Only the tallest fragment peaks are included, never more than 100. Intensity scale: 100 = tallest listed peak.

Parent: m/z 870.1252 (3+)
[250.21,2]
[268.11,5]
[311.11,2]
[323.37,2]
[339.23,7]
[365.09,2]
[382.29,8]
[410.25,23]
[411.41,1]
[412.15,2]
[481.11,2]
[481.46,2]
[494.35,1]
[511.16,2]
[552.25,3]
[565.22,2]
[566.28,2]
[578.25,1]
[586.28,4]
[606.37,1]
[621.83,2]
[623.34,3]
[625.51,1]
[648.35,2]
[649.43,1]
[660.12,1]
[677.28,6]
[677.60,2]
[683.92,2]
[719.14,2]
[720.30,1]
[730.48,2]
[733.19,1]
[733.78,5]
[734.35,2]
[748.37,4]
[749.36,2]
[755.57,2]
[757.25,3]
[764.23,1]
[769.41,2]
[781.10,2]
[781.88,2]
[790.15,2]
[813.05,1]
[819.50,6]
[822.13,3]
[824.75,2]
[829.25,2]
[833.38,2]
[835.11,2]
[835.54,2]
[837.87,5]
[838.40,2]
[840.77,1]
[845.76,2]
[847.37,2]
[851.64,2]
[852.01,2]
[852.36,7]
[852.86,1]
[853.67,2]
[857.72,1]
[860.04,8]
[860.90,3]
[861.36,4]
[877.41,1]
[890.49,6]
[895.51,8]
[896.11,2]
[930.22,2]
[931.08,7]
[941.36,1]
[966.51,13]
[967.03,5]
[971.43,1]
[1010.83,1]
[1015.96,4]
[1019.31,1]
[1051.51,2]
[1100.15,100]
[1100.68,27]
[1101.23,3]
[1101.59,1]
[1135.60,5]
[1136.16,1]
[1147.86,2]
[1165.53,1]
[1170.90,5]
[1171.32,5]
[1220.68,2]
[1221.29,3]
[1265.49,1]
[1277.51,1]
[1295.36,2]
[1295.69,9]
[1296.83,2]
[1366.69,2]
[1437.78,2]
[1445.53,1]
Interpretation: APVAAPAVAAAPIAAAPASYSSEEAAKR
Certainty: 99%
Competing matches: none
PTMs: none; Intensity explained: 61%; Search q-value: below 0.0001; Stretches of unproven order: A1-V3, P6-A7, P12-I13, A16-R28
Marked peaks:
mz,ion
268.11,b3
339.23,b4
382.29,a5
410.25,b5
411.41,b5 isotope
586.28,b14²⁺
621.83,b15²⁺
748.37,b9
749.36,b9 isotope
819.50,b10
860.04,y17²⁺
890.49,b11
895.51,y18²⁺
931.08,y19²⁺
966.51,y20²⁺
1015.96,y21²⁺
1100.15,y23²⁺
1100.68,b13
1135.60,y24²⁺
1171.32,y25²⁺
1295.69,y12 or b16-H2O
1366.69,y13

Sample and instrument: This one is from Prymnesium parvum. Recorded for this sample: strain: 12B1; material: lyophilized cell pellet; extract: tryptic peptides (urea/SDS lysate). The sample was digested using trypsin. Mass spectrometer: Orbitrap Fusion. Fragmentation method: CID. Fragment masses are of low resolution, good to about 0.5 m/z.